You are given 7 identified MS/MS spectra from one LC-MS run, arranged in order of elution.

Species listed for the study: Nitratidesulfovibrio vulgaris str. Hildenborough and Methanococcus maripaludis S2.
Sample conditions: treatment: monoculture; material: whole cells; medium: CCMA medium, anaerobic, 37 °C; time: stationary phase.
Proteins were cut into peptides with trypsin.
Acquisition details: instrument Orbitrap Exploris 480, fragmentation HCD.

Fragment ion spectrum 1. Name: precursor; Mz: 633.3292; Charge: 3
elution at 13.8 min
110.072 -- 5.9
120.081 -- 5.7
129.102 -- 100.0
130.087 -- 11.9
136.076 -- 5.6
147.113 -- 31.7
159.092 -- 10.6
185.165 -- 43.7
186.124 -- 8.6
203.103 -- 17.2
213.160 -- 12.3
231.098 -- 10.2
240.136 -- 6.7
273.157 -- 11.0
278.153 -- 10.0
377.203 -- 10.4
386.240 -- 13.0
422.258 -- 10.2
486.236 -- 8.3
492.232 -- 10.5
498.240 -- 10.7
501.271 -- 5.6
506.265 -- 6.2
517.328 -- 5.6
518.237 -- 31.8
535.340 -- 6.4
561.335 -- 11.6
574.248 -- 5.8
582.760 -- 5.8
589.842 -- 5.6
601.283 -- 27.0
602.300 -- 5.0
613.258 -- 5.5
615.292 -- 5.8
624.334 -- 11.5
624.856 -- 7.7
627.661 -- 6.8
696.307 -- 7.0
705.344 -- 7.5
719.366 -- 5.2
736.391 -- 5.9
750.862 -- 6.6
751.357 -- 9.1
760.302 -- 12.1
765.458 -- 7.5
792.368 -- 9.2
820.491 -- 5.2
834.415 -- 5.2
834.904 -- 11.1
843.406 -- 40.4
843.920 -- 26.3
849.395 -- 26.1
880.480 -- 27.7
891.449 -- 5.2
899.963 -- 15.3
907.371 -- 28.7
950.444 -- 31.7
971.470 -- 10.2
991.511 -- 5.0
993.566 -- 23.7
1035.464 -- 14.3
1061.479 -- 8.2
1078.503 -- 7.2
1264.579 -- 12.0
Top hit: VLGKHVWQTGSNVDTEK 90%
Molecular formula: C83H132N24O27; Calculated mass: 1896.9694 Da; Source protein: Alanine--tRNA ligase (alaS, P61710); Protein's organism: Methanococcus maripaludis; Residues whose order the peaks leave open: G3-K4, N12-V13, T15-E16
Peak assignments: 147.113 y1+ +K; 377.203 y3+ +TE; 492.232 y4+ +D; 705.344 y6+ +NV; 792.368 y7+ +S; 849.395 y8+ +G; 950.444 y9+ +T; 1078.503 y10+ +Q; 1264.579 y11+ +W; 750.862 y13++ +HV; 843.406 y15++ +GK; 899.963 y16++ +L; 213.160 b2+ +VL; 535.340 b5+ +GKH; 820.491 b7+ +VW; 129.102 y1-H2O+; 130.087 y1-NH3+; 1061.479 y10-NH3+; 834.415 y15-H2O++; 834.904 y15-NH3++; 891.449 y16-NH3++; 517.328 b5-H2O+; 185.165 a2+; 627.661 prec-NH3+++; 110.072 imm(H); 159.092 imm(W)
Probably mixed in: TEKFM[Oxidation]DGYMK [z=2] - 231.098 b2+; 278.153 y2+; 498.240 y4+; 506.265 b4+; 760.302 y6+; 907.371 y7+; 1035.464 y8+

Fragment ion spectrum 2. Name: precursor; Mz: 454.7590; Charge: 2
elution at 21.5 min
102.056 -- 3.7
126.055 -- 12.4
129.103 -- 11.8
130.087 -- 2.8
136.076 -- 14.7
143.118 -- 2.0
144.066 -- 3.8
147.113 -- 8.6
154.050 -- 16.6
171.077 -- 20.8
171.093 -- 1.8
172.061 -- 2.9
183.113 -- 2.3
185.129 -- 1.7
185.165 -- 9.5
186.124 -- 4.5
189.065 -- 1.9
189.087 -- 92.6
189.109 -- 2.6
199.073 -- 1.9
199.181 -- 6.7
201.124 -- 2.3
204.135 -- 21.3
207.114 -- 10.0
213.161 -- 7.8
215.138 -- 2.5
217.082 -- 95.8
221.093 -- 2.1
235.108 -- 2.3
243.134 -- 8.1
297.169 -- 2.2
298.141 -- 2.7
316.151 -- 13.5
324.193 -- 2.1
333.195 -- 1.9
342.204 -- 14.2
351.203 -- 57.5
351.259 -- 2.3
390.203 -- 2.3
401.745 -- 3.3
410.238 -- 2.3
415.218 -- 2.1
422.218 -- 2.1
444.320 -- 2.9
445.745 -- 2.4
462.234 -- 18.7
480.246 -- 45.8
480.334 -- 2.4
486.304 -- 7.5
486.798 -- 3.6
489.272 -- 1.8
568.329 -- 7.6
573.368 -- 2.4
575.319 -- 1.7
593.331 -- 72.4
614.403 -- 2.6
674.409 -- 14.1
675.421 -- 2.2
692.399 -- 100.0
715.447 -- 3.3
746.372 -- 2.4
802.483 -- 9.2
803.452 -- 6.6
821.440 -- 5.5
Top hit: AYTELALK 90%
Molecular formula: C42H69N9O13; Calculated mass: 907.5015 Da; Source protein: Septum formation inhibitor-activating ATPase (minD, Q6LY48); Protein's organism: Methanococcus maripaludis; Residues whose order the peaks leave open: A1-Y2, L5-L7
Peak assignments: 147.113 y1+ +K; 444.320 y4+ +LAL; 573.368 y5+ +E; 674.409 y6+ +T; 235.108 b2+ +AY; 129.103 y1-H2O+; 130.087 y1-NH3+; 410.238 y7-H2O++; 207.114 a2+; 102.056 imm(E); 136.076 imm(Y)
Probably mixed in: SEVIEFGK [z=2] - 204.135 y2+; 217.082 b2+; 316.151 b3+; 351.203 y3+; 480.246 y4+; 593.331 y5+; 692.399 y6+; 821.440 y7+

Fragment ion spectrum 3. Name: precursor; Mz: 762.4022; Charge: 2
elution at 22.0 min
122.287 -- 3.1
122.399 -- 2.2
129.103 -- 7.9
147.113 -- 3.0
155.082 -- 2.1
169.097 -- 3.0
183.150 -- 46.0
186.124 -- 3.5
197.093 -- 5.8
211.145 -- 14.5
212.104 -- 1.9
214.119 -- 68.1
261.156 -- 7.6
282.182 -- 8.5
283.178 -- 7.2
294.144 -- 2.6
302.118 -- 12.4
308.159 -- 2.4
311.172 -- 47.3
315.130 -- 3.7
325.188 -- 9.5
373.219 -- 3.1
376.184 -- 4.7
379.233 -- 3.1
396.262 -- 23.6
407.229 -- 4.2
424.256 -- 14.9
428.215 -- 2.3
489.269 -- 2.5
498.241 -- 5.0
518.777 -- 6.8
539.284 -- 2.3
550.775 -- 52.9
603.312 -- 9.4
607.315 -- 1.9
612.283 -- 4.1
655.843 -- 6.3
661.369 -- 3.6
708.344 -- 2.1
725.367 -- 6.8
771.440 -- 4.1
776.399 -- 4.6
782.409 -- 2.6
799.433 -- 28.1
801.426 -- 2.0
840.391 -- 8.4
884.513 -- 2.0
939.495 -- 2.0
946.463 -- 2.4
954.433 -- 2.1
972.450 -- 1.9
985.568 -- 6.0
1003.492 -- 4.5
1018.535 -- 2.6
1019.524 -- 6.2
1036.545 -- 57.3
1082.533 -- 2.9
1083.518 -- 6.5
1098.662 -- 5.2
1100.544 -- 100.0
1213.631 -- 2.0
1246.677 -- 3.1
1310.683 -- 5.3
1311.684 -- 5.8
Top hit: VNPIPGM[Oxidation]PVNIDNK 99%
Molecular formula: C66H110N18O21S; Calculated mass: 1522.7814 Da; Source protein: peptidylprolyl isomerase (slyD, Q6LZQ2); Protein's organism: Methanococcus maripaludis; Residues whose order the peaks leave open: V1-N2, P8-V9
Peak assignments: 147.113 y1+ +K; 261.156 y2+ +N; 376.184 y3+ +D; 489.269 y4+ +I; 603.312 y5+ +N; 799.433 y7+ +PV; 946.463 y8+ +M[Oxidation]; 1003.492 y9+ +G; 1100.544 y10+ +P; 550.775 y10++; 1213.631 y11+ +I; 607.315 y11++; 1310.683 y12+ +P; 655.843 y12++; 214.119 b2+ +VN; 311.172 b3+ +P; 424.256 b4+ +I; 725.367 b7+ +PGM[Oxidation]; 129.103 y1-H2O+; 782.409 y7-NH3+; 939.495 y9-CH4SO+; 1036.545 y10-CH4SO+; 1082.533 y10-H2O+; 1083.518 y10-NH3+; 518.777 y10-CH4SO++; 1246.677 y12-CH4SO+; 197.093 b2-NH3+; 294.144 b3-NH3+; 407.229 b4-NH3+; 661.369 b7-CH4SO+; 708.344 b7-NH3+; 186.124 a2+; 283.178 a3+; 396.262 a4+; 155.082 int. PG; 183.150 int. PI-CO; 211.145 int. PI; 212.104 int. NP; 302.118 int. PGM[Oxidation]; 325.188 int. NPI; 498.241 int. PGM[Oxidation]PV; 539.284 int. PVNID; 612.283 int. PGM[Oxidation]PVN; 1311.684 y12+ isotope

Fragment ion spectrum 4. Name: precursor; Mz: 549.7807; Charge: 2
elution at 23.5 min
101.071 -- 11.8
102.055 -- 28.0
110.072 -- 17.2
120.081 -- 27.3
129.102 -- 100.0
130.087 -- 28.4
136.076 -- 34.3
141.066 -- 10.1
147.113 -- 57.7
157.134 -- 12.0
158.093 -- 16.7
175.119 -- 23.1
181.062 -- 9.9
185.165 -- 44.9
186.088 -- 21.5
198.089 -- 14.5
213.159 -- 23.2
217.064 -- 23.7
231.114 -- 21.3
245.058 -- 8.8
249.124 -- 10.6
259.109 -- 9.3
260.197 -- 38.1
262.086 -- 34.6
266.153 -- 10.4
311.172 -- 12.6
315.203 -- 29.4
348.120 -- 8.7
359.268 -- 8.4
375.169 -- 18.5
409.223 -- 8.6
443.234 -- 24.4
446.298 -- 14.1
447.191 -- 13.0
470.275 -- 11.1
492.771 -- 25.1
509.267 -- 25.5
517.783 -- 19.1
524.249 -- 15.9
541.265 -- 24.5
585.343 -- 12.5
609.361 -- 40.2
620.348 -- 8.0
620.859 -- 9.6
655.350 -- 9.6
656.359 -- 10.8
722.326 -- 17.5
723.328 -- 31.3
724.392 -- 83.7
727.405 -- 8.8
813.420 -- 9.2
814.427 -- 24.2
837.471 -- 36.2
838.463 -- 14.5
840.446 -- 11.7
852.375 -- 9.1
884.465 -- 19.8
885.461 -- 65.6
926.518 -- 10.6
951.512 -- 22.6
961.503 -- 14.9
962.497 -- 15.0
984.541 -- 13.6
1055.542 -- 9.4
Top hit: M[Oxidation]NIDYSVLK 99%
Molecular formula: C48H79N11O16S; Calculated mass: 1097.5427 Da; Source protein: tRNA pseudouridine synthase Pus10 (pus10, Q6M124); Protein's organism: Methanococcus maripaludis; Residues whose order the peaks leave open: none
Peak assignments: 147.113 y1+ +K; 260.197 y2+ +L; 359.268 y3+ +V; 446.298 y4+ +S; 609.361 y5+ +Y; 724.392 y6+ +D; 837.471 y7+ +I; 951.512 y8+ +N; 262.086 b2+ +M[Oxidation]N; 375.169 b3+ +I; 129.102 y1-H2O+; 130.087 y1-NH3+; 198.089 b2-CH4SO+; 245.058 b2-NH3+; 311.172 b3-CH4SO+; 517.783 prec-CH4SO++; 541.265 prec-NH3++; 136.076 imm(Y)

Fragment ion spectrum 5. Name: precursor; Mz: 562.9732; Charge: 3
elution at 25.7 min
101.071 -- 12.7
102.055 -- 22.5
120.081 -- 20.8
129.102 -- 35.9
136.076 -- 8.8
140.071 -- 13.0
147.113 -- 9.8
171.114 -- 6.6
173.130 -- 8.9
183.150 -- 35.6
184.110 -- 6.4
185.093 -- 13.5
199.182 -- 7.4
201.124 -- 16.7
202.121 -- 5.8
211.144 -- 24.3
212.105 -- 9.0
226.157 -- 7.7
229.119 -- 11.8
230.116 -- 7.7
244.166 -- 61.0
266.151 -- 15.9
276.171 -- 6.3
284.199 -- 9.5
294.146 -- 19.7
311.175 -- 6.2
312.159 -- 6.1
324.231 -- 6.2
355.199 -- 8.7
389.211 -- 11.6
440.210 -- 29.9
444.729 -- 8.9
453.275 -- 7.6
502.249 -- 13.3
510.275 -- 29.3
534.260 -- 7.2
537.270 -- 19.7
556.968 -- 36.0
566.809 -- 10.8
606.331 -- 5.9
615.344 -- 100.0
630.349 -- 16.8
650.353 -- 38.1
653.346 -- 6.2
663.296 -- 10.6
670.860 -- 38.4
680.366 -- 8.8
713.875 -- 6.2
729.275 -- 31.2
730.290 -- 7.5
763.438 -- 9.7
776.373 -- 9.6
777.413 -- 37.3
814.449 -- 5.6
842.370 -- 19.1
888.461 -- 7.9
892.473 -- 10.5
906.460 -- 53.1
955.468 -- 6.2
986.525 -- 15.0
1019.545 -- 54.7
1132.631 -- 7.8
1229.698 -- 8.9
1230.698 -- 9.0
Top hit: QTVEPIIEFKEEPK 99%
Molecular formula: C77H123N17O25; Calculated mass: 1685.8876 Da; Source protein: Flagella accessory protein D (flaD, Q6LWN9); Protein's organism: Methanococcus maripaludis; Residues whose order the peaks leave open: Q1-T2, V3-E4
Peak assignments: 147.113 y1+ +K; 244.166 y2+ +P; 502.249 y4+ +EE; 630.349 y5+ +K; 777.413 y6+ +F; 389.211 y6++; 906.460 y7+ +E; 1019.545 y8+ +I; 510.275 y8++; 1132.631 y9+ +I; 566.809 y9++; 1229.698 y10+ +P; 615.344 y10++; 230.116 b2+ +QT; 129.102 y1-H2O+; 226.157 y2-H2O+; 355.199 y3-H2O+; 888.461 y7-H2O+; 444.729 y7-H2O++; 606.331 y10-H2O++; 670.860 y11-H2O++; 212.105 b2-H2O+; 311.175 b3-H2O+; 312.159 b3-NH3+; 440.210 b4-H2O+; 537.270 b5-H2O+; 650.353 b6-H2O+; 763.438 b7-H2O+; 892.473 b8-H2O+; 101.071 a1+; 202.121 a2+; 556.968 prec-H2O+++; 173.130 int. TV-CO; 183.150 int. PI-CO; 201.124 int. TV; 211.144 int. PI; 229.119 int. VE; 276.171 int. FK; 324.231 int. PII; 453.275 int. EPII; 534.260 int. EFKE; 102.055 imm(E); 120.081 imm(F); 1230.698 y10+ isotope

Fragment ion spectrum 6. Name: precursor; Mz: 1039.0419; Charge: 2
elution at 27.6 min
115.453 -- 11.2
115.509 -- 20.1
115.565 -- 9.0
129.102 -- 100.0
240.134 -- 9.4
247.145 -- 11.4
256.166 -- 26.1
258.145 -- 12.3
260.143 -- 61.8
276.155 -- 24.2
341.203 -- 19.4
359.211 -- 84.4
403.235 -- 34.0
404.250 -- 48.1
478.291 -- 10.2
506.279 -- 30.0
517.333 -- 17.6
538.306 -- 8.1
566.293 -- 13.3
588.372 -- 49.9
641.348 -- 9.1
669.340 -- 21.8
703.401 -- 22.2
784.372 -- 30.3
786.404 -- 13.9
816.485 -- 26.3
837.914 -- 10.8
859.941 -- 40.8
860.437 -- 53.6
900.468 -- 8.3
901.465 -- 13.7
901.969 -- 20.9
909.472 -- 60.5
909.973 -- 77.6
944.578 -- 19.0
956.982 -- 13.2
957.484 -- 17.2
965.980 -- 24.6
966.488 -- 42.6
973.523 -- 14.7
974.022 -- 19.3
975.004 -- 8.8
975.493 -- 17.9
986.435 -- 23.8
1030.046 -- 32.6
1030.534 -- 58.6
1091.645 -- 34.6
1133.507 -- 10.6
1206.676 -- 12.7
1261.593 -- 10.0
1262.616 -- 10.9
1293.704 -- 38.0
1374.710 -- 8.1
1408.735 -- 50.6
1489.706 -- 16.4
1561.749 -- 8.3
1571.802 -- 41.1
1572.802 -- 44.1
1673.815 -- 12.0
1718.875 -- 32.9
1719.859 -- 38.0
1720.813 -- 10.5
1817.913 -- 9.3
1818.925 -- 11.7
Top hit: MKVFYDSDFKLDALKEK 99%
Molecular formula: C96H149N21O28S; Calculated mass: 2076.0602 Da; Source protein: Ketol-acid reductoisomerase (NADP(+)) (ilvC, Q6LZH4); Protein's organism: Methanococcus maripaludis; Residues whose order the peaks leave open: none
Peak assignments: 276.155 y2+ +EK; 404.250 y3+ +K; 517.333 y4+ +L; 588.372 y5+ +A; 703.401 y6+ +D; 816.485 y7+ +L; 944.578 y8+ +K; 1091.645 y9+ +F; 1206.676 y10+ +D; 1293.704 y11+ +S; 1408.735 y12+ +D; 1571.802 y13+ +Y; 786.404 y13++; 1718.875 y14+ +F; 859.941 y14++; 1817.913 y15+ +V; 909.472 y15++; 973.523 y16++ +K; 260.143 b2+ +MK; 359.211 b3+ +V; 506.279 b4+ +F; 669.340 b5+ +Y; 784.372 b6+ +D; 986.435 b8+ +SD; 1133.507 b9+ +F; 1261.593 b10+ +K; 1489.706 b12+ +LD; 1673.815 b14+ +AL; 901.465 b15++ +K; 965.980 b16++ +E; 129.102 y1-H2O+; 258.145 y2-H2O+; 900.468 y15-H2O++; 341.203 b3-H2O+; 956.982 b16-H2O++; 957.484 b16-NH3++; 641.348 a5+; 1030.046 prec-H2O++; 1030.534 prec-NH3++; 247.145 int. VF; 538.306 int. KVFY; 860.437 y14++ isotope; 901.969 b15++ isotope; 909.973 y15++ isotope; 966.488 b16++ isotope; 974.022 y16++ isotope; 1572.802 y13+ isotope; 1818.925 y15+ isotope

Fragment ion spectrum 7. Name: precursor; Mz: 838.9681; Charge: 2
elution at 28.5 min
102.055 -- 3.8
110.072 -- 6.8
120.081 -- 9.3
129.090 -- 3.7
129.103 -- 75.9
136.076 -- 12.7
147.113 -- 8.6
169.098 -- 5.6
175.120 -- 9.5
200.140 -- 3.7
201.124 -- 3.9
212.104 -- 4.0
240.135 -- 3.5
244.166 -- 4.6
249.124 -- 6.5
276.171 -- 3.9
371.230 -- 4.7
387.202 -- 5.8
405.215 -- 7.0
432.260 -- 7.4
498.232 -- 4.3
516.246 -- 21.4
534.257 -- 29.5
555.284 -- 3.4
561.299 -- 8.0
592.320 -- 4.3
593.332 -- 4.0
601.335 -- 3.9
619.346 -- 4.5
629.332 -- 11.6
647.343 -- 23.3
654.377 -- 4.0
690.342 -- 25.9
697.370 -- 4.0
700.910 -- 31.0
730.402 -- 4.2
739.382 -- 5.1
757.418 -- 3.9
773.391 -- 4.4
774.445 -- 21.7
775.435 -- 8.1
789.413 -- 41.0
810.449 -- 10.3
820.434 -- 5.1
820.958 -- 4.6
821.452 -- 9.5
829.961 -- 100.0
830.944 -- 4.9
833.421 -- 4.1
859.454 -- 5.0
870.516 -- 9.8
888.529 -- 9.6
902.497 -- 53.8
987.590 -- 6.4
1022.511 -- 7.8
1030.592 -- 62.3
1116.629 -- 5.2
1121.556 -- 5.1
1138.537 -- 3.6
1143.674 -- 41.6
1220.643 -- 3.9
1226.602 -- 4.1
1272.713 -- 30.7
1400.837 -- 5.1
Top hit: EFKEIKLVEETVGR 99%
Molecular formula: C75H125N19O24; Calculated mass: 1675.9145 Da; Source protein: Small ribosomal subunit protein uS19 (rps19, Q6LX07); Protein's organism: Methanococcus maripaludis; Residues whose order the peaks leave open: T11-G13
Peak assignments: 175.120 y1+ +R; 432.260 y4+ +TVG; 561.299 y5+ +E; 690.342 y6+ +E; 789.413 y7+ +V; 902.497 y8+ +L; 1030.592 y9+ +K; 1143.674 y10+ +I; 1272.713 y11+ +E; 700.910 y12++ +K; 774.445 y13++ +F; 405.215 b3+ +EFK; 534.257 b4+ +E; 647.343 b5+ +I; 775.435 b6+ +K; 888.529 b7+ +L; 987.590 b8+ +V; 1116.629 b9+ +E; 387.202 b3-H2O+; 516.246 b4-H2O+; 629.332 b5-H2O+; 757.418 b6-H2O+; 870.516 b7-H2O+; 102.055 a1+; 249.124 a2+; 619.346 a5+; 829.961 prec-H2O++; 201.124 int. TV; 276.171 int. FK; 371.230 int. KEI; 120.081 imm(F)